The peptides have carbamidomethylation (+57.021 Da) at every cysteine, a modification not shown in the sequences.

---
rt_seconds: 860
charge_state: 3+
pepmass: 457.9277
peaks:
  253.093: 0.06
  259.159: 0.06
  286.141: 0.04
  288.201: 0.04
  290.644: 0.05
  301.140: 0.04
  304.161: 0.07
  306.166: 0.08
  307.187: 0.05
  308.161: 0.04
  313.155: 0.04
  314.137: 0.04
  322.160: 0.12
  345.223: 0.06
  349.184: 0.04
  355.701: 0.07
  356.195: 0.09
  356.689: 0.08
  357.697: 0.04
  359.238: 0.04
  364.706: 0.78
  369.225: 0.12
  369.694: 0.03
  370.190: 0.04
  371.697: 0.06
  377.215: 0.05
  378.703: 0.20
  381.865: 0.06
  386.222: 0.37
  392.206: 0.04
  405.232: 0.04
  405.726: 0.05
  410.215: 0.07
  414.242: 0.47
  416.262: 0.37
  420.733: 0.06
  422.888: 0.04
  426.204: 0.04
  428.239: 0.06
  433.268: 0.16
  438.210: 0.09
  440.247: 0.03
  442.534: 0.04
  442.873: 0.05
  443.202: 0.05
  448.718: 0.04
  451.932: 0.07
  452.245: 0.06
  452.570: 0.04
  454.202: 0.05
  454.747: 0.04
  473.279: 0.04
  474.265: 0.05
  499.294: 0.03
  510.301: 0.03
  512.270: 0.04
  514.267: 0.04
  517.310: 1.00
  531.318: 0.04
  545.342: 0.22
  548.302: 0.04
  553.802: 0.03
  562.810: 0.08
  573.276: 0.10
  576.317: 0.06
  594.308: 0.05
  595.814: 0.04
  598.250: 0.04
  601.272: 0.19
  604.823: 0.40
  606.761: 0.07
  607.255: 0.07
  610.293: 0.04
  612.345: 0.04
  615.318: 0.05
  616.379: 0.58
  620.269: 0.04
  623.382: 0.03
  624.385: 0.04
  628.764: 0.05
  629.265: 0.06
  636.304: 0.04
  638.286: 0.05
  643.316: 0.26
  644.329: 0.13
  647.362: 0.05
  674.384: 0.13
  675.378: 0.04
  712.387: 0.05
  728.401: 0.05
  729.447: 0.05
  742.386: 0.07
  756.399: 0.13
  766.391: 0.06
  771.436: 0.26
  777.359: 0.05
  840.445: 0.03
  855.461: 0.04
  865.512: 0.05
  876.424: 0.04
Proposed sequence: DRKNEIVTGIAR, 99%
Modifications: none | Chemical formula: C57H102N20O19 | Calculated mass: 1370.7630 Da | Explained intensity: 32% | Backbone bonds with an ion: 6 of 11 | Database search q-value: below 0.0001 | Taxon: Myxococcus xanthus
Ions assigned:
y5++: 259.16
b5-H2O++: 313.16
b5++: 322.16
y3: 359.24
b6-H2O++: 369.69
b6-NH3++: 370.19
b6++: 378.70
y4: 416.26
b7++: 428.24
y5-H2O: 499.29
b4: 514.27
y5: 517.31
a5: 615.32
y6: 616.38
b5: 643.32
a6: 728.40
b6: 756.40
b7: 855.46
Further peaks fit a co-eluting peptide: YGKDHPESLLGR (3+), giving y3 345.22, y5 545.34, b5 601.27, y6 674.38, y7 771.44

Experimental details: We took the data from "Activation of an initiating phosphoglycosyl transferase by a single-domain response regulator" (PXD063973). Sampled organism(s): Myxococcus xanthus DK 1622. The sample: strain: DK1622 background; material: cells. Proteins were cut into peptides with trypsin. Recorded with HCD fragmentation (instrument: Orbitrap Exploris 480).